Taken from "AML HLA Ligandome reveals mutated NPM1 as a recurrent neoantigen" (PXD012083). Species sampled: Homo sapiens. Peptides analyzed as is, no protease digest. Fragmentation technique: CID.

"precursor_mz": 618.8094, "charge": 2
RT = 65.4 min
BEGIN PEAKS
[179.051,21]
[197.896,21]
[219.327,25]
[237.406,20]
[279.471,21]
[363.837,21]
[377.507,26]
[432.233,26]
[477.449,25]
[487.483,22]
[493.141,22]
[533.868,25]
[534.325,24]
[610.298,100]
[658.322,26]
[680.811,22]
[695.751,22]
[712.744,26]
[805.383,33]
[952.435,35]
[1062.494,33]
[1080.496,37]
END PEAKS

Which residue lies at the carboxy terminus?
Arginine (R).

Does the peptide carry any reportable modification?
The answer is no.

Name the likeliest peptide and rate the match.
{"RQFPEFQER": "high"}

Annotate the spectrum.
805.38 y6, 952.44 y7, 1080.50 y8, 432.23 b3, 658.32 b5, 1062.49 b8, 610.30 precursor-NH3++